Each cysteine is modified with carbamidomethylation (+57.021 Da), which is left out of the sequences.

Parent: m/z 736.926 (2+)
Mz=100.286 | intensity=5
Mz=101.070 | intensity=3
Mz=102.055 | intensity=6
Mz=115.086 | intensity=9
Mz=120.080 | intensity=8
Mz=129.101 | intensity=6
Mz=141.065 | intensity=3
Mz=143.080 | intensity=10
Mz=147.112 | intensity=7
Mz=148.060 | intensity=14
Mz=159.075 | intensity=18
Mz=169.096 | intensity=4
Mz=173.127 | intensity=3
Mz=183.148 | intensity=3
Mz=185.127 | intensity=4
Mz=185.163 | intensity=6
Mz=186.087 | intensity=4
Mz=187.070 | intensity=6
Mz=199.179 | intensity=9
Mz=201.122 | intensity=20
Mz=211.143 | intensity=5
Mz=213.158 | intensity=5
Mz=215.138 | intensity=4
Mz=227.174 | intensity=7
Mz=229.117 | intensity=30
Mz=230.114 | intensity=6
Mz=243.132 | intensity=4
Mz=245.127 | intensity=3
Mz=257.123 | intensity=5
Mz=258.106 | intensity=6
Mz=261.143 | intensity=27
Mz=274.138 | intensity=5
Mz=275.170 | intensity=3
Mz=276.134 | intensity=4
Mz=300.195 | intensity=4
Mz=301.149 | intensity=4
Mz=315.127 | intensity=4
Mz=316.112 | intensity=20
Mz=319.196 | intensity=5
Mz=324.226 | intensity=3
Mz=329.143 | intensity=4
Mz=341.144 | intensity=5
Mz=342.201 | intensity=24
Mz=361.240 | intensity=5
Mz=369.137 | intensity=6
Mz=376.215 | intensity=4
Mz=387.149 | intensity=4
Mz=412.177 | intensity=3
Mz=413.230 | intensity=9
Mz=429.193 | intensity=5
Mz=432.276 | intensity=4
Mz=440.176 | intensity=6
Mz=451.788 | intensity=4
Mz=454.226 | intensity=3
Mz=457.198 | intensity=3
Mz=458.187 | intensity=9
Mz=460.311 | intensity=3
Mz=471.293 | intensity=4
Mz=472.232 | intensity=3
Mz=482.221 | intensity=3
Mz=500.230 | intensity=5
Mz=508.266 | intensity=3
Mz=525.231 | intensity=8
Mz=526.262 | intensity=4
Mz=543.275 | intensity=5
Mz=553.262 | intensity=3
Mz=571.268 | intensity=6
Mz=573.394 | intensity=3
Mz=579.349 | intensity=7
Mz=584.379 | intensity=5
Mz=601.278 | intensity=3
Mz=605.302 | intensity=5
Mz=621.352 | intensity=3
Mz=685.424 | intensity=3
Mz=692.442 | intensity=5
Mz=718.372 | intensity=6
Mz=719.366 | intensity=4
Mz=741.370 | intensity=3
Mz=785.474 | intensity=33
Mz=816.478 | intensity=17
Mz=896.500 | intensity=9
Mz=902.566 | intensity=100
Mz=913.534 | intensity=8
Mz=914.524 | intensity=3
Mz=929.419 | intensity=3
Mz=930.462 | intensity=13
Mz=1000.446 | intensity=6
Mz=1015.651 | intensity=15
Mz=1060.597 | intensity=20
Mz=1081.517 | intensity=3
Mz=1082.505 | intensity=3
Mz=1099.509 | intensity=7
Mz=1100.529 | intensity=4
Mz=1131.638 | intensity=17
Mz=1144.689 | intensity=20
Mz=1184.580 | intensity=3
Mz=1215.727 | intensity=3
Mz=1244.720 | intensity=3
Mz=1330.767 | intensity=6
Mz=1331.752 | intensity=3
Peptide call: DLLAFQPDIVTIK
Assignment confidence: strong
Calculated mass: 1471.8286 Da
Share of listed intensity explained: 26%
Residues the ladder does not order: D1-L2, P7-D8, T11-I12
Peaks accounted for:
immonium Q: 101.070
immonium F: 120.080
y1-18: 129.101
y1: 147.112
a2: 201.122
b2: 229.117
int(QPD): 341.144
b3: 342.201
y3: 361.240
int(QPDI): 454.226
y4: 460.311
y5: 573.394
y7: 785.474
y8-17: 896.500
y8: 913.534
y9: 1060.597
y10: 1131.638
y11: 1244.720

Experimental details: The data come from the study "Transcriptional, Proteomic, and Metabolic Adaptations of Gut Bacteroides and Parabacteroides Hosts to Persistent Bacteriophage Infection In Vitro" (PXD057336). Digest: trypsin. Spectra were recorded on Orbitrap Exploris 480 using HCD fragmentation.